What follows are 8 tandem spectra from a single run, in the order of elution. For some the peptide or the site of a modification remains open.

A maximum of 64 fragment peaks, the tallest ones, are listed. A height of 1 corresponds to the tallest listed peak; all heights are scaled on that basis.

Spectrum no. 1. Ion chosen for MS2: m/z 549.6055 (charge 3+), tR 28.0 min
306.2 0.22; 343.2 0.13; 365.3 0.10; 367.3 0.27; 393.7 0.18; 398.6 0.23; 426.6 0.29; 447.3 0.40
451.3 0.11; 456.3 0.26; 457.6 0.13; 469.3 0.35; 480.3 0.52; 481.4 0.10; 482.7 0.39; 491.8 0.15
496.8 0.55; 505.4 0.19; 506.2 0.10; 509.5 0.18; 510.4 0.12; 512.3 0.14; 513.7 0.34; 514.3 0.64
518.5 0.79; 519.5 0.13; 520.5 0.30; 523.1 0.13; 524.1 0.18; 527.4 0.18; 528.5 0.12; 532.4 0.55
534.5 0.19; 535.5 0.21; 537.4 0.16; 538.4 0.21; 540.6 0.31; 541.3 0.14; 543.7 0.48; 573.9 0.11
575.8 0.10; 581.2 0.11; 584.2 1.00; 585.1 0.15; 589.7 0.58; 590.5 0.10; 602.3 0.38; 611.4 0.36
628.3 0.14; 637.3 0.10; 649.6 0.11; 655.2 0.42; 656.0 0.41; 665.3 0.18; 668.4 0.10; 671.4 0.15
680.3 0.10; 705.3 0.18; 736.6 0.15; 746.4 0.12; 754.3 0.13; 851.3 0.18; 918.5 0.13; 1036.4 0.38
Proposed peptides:
* [+229.1629]-HIMGQN[-17.0265]VADYMR [0.75]
* something else [0.25]
Ion assignments:
- y4, 584.2
- b9(2+), 589.7
- b8(2+), 532.4
- b7(2+), 496.8
- b2, 480.3
- precursor-H2O(3+), 543.7
- y5, 655.2
- b6(2+), 447.3
- y9, 1036.4
- b3, 611.4
- y3, 469.3
- b1, 367.3
- y2, 306.2
- y7, 851.3
- b10(2+), 671.4
- y4 M+1, 585.1
- y6, 754.3
- y3-H2O, 451.3
- y5-H2O, 637.3
- b2 M+1, 481.4
- b4, 668.4

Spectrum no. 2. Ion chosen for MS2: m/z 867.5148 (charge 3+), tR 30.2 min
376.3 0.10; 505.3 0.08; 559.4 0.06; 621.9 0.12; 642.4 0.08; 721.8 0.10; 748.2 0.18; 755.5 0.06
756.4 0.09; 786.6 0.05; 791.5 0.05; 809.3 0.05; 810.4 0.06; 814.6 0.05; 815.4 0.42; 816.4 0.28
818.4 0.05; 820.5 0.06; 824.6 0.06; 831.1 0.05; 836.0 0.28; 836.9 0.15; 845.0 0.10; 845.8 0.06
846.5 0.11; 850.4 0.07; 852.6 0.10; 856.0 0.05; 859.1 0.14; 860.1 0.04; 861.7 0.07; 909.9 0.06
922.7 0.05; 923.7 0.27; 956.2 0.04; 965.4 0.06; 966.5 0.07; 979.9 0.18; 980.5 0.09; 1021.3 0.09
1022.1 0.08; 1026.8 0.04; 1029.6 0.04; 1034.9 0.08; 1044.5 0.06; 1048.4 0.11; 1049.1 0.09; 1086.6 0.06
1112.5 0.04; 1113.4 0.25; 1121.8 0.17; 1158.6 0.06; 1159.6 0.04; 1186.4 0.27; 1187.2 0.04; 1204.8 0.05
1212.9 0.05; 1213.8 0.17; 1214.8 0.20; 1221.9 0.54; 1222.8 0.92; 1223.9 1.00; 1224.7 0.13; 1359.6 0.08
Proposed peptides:
* [+229.1629]-EAELK[+229.1629]EAEK[+229.1629]ELHEK[+229.1629] with an M+1 precursor [0.98]
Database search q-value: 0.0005; Order not shown by the fragments: E1-E3, L4-K5, A7-E10
Ion assignments:
- y6-H2O, 1223.9
- b11(2+), 979.9
- y6-H2O M+1, 1224.7
- b12(2+), 1048.4
- y1, 376.3
- y8(2+), 721.8
- y11(2+), 1021.3
- y3, 642.4
- y2, 505.3
- b3, 559.4
- y4, 755.5
- b6, 1158.6
- b6 M+1, 1159.6
- b5, 1029.6

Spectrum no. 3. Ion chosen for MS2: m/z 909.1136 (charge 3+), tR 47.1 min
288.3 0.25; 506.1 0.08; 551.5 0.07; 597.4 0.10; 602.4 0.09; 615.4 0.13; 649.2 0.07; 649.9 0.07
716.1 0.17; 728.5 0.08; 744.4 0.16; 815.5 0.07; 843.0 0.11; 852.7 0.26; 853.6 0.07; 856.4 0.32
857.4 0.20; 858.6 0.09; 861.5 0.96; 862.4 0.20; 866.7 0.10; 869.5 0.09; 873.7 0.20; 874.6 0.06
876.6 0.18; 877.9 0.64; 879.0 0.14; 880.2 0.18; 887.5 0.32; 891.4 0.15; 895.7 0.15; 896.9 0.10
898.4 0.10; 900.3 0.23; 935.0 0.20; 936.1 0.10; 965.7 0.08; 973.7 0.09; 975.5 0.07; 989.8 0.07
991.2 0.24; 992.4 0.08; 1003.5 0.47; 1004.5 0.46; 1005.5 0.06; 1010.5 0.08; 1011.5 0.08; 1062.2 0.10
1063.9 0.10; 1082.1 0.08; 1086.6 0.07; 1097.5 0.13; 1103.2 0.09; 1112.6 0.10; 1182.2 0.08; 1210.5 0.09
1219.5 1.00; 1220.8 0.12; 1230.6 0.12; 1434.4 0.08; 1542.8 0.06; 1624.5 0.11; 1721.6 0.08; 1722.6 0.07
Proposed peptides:
* [+229.1629]-AVAGSIQFPPDDDGDHEAAAQDLR with an M+1 precursor [0.99]
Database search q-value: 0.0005; Order not shown by the fragments: A1-S5, P10-D12, G14-D15, H16-E17, Q21-D22, L23-R24
Ion assignments:
- b22(2+), 1219.5
- y16(2+), 861.5
- b8, 1003.5
- b7, 856.4
- y2, 288.3
- b17(2+), 991.2
- b7 M+1, 857.4
- y17(2+), 935.0
- y7, 744.4
- b5, 615.4
- b20(2+), 1097.5
- y15, 1624.5
- b5-H2O, 597.4
- b19(2+), 1062.2
- y5, 602.4
- y9(2+), 506.1
- y16, 1721.6
- y9, 1010.5
- b6, 728.5
- a8, 975.5
- y16 M+1, 1722.6
- y12(2+), 649.2
- b13, 1542.8

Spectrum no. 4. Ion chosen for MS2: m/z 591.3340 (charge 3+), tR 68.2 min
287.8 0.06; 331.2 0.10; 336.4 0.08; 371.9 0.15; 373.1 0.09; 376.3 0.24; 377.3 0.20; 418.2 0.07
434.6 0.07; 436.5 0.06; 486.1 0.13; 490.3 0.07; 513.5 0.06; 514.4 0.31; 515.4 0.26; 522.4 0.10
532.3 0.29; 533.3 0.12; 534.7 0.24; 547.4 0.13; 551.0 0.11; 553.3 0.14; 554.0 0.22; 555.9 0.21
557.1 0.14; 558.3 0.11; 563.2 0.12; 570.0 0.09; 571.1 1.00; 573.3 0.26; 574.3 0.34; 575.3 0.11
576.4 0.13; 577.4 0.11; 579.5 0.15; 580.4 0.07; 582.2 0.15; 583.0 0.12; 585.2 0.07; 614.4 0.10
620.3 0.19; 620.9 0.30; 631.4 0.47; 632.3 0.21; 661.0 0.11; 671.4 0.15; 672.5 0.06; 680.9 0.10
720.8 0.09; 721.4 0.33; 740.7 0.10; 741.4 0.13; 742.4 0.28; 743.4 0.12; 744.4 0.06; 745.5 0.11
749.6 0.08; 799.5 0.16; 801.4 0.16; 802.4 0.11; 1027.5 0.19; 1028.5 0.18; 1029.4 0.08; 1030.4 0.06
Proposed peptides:
* [+229.1629]-SGALLAC[+125.0477]GIVNSGVR with an M+1 precursor [0.99]
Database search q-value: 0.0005; Order not shown by the fragments: S1-L4, V14-R15
Ion assignments:
- b9(2+), 571.1
- y6, 631.4
- b8(2+), 514.4
- y5, 532.3
- b6, 742.4
- y6 M+1, 632.3
- b10(2+), 620.3
- b8, 1027.5
- y8, 801.4
- b5, 671.4
- b7(2+), 486.1
- b6 M+1, 743.4
- y5 M+1, 533.3
- b4, 558.3
- y10(2+), 551.0
- y8 M+1, 802.4
- y3, 331.2
- y6-NH3, 614.4
- b13(2+), 749.6
- b5(2+), 336.4
- y4, 418.2
- precursor-H2O(3+), 585.2
- b5 M+1, 672.5

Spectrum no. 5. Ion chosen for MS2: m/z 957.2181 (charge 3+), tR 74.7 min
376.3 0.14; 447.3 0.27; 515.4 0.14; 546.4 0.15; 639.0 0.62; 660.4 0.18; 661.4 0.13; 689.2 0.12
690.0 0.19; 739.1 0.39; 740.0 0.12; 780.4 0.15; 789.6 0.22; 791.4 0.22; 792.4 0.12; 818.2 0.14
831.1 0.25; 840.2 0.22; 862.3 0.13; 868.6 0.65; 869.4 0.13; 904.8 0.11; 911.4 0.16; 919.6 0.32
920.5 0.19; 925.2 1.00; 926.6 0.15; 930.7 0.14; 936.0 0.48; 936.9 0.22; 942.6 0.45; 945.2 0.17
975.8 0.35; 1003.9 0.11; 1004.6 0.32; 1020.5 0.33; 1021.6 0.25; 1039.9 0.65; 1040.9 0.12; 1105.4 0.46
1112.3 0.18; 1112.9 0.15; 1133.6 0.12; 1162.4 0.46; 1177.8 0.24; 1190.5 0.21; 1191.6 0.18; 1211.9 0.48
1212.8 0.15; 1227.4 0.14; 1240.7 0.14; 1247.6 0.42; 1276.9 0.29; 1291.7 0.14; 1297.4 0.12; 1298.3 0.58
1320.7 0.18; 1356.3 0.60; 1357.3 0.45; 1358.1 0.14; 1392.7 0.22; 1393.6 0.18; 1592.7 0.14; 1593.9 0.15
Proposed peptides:
* [+229.1629]-SVVMGTK[+229.1629]DTVTTGLTGAMNVAK[+229.1629] with an M+1 precursor [0.99]
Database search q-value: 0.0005; Order not shown by the fragments: S1-V2, G5-D8, T9-V10
Ion assignments:
- b14(2+), 925.2
- b13(2+), 868.6
- b17(2+), 1039.9
- b8(2+), 639.0
- b20(2+), 1211.9
- b18(2+), 1105.4
- b19(2+), 1162.4
- b21(2+), 1247.6
- b10(2+), 739.1
- b15(2+), 975.8
- y8, 1020.5
- y7, 919.6
- y21(2+) or b8, 1276.9
- y2, 447.3
- b12-H2O(2+), 831.1
- y8 M+1, 1021.6
- y19(2+), 1177.8
- y12, 1392.7
- b12(2+), 840.2
- b11(2+), 789.6
- y5, 791.4
- y10, 1190.5
- y7 M+1, 920.5
- y4, 660.4
- y18(2+), 1112.3
- y12 M+1, 1393.6
- y10 M+1, 1191.6
- y14 M+1, 1593.9
- y3, 546.4
- b3, 515.4
- y11, 1291.7
- y1, 376.3
- y14, 1592.7
- y20(2+), 1227.4
- y6, 862.3
- y9, 1133.6
- y16(3+) or b9(2+), 689.2
- y5 M+1, 792.4

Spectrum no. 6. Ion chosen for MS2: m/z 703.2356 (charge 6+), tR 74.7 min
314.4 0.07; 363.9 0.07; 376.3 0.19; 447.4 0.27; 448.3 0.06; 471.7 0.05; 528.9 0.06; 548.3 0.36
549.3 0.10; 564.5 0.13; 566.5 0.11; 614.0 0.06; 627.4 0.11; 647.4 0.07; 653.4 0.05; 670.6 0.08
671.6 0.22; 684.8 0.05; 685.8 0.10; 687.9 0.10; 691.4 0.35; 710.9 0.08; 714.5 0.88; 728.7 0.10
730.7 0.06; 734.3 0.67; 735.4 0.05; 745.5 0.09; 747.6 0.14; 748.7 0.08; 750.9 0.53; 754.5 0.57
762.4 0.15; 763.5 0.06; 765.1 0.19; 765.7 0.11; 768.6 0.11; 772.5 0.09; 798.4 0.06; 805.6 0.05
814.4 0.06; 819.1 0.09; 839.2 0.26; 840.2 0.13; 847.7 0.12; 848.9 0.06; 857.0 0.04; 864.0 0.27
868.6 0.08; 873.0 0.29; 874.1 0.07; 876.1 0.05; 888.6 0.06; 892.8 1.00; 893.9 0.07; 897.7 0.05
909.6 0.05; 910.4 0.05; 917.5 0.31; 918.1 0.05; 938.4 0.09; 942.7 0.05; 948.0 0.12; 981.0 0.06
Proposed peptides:
* [+229.1629]-IFHVTDNAVIK[+229.1629]PGTPLYAAHFRPGQYVDVTAK[+229.1629] with an M+1 precursor [0.98]
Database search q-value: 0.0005; Order not shown by the fragments: I1-H3, V4-D6, I10-A18, A19-V27
Ion assignments:
- y3, 548.3
- y2, 447.4
- y1, 376.3
- y5, 762.4
- b8(2+), 564.5
- b3, 627.4
- y3 M+1, 549.3
- y4, 647.4
- y5 M+1, 763.5
- b9(2+), 614.0
- y2 M+1, 448.3
- b7(2+), 528.9
- y14(2+), 909.6
- b6(2+), 471.7

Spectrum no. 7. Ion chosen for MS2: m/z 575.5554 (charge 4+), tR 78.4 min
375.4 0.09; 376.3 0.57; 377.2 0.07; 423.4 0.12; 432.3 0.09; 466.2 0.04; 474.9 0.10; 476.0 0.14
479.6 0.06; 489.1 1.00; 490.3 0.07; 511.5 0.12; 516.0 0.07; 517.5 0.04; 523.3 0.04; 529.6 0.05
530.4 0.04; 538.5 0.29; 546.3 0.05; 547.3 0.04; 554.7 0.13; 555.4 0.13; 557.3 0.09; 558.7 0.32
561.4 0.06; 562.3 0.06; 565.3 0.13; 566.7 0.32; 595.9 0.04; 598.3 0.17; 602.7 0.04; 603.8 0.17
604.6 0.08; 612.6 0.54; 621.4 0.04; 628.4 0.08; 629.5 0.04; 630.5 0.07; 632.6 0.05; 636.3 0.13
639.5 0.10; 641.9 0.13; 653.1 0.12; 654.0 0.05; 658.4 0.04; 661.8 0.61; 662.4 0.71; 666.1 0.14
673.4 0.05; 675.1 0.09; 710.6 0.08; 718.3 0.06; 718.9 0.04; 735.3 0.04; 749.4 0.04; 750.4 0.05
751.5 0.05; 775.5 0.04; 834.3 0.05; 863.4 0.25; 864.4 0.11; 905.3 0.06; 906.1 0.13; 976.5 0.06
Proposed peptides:
* [+229.1629]-MGFPSNIVDSAAENM[+15.9949]IK[+229.1629] with an M+1 precursor [0.99]
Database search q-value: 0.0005; Order not shown by the fragments: M1-F3, P4-S5, A12-E13
Ion assignments:
- y2, 489.1
- y10(2+), 661.8
- y1, 376.3
- y9(2+), 612.6
- b8(2+), 538.5
- b6, 863.4
- y6(2+), 476.0
- b11-H2O(2+), 666.1
- b3, 565.3
- y8(2+), 554.7
- y3, 636.3
- y7(2+), 511.5
- b6 M+1, 864.4
- b10(2+), 639.5
- b11(2+), 675.1
- y1 M+1, 377.2
- b7, 976.5
- y11(2+), 718.3
- y4, 750.4
- b5, 749.4

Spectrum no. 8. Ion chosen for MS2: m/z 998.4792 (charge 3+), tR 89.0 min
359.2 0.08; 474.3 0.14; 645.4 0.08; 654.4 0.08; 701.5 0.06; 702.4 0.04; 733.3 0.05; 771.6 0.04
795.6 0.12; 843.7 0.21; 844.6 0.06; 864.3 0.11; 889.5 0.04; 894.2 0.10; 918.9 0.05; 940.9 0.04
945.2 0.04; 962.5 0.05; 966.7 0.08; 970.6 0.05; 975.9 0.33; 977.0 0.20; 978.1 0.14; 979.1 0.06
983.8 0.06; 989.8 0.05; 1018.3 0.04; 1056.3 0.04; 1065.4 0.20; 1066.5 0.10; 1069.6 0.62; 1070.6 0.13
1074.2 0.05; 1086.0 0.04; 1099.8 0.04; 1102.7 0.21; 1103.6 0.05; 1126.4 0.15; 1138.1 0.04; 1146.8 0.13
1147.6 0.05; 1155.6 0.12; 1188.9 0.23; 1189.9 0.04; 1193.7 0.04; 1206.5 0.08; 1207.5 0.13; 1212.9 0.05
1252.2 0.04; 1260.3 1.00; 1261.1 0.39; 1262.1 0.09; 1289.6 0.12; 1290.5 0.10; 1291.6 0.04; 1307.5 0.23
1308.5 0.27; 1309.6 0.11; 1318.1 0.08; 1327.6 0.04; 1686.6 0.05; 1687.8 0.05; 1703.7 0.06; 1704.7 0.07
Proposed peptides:
* [+229.1629]-GAVFEGC[+125.0477]GMTPN[+0.9840]ANPSQIYNIDPSR [0.45]
* [+229.1629]-GAVFEGC[+125.0477]GMTPNANPSQIYNIDPSR with an M+1 precursor [0.20]
* [+229.1629]-GAVFEGC[+125.0477]GMTPNAN[+0.9840]PSQIYNIDPSR [0.15]
* [+229.1629]-GAVFEGC[+125.0477]GMTPNANPSQ[+0.9840]IYNIDPSR [0.05]
* something else [0.15]
Ion assignments for the leading candidate:
- b21(2+), 1260.3
- b10, 1307.5
- y15(2+) or b14-H2O(2+), 843.7
- y19(2+), 1102.7
- b18(2+), 1065.4
- y4, 474.3
- b19(2+), 1146.8
- y14(2+) or b13(2+), 795.6
- y11, 1289.6
- y7, 864.3
- y11 M+1, 1290.5
- y16(2+), 894.2
- y11(2+), 645.4
- b9, 1206.5
- y3, 359.2
- b22(2+), 1318.1
- b14, 1704.7
- b5, 733.3
- b7, 1018.3
- b19-H2O(2+), 1138.1

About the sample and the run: Source species: Mus musculus. Proteins were cut into peptides with trypsin. These are CID spectra acquired on LTQ Orbitrap Velos. Expect fragment mass errors of up to 0.5 m/z.